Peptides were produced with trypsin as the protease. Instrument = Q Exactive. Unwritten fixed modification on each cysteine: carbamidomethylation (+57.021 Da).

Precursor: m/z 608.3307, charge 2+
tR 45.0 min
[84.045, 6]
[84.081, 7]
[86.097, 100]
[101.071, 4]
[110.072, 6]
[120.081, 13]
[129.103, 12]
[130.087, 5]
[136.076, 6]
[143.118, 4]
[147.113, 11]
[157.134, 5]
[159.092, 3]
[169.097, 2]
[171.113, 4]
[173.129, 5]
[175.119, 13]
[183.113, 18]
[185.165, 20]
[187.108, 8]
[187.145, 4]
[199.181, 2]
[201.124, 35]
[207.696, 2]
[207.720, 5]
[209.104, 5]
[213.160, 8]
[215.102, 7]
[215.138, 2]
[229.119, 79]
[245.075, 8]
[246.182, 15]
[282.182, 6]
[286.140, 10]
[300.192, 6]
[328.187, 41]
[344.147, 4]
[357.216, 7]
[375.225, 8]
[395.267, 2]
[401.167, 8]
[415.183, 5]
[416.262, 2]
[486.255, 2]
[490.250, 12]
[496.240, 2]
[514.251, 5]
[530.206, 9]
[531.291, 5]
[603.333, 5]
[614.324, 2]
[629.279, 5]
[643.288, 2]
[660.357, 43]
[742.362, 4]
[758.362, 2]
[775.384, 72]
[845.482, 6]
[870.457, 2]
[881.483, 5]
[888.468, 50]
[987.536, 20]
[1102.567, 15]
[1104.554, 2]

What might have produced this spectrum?
LDVLDGLDEVK (prob. 0.99)

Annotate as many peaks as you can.
84.045 is imm. E-18; 84.081 is imm. K-17; 86.097 is imm. L/I; 129.103 is y1-18; 130.087 is y1-17; 143.118 is internal-GL-28; 147.113 is y1; 171.113 is internal-GL; 185.165 is internal-VL-28; 187.108 is internal-DV-28; 201.124 is a2; 213.160 is internal-VL; 215.102 is internal-DV; 229.119 is b2; 245.075 is internal-DE; 246.182 is y2; 286.140 is internal-LDG; 300.192 is a3; 328.187 is b3; 344.147 is internal-DEV; 357.216 is y3-18; 375.225 is y3; 401.167 is internal-DGLD; 415.183 is internal-GLDE; 490.250 is y4; 603.333 is y5; 660.357 is y6; 758.362 is y7-17; 775.384 is y7; 870.457 is y8-18; 888.468 is y8; 987.536 is y9; 1102.567 is y10

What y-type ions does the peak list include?
y1, y2, y3, y4, y5, y6, y7, y8, y9 and y10.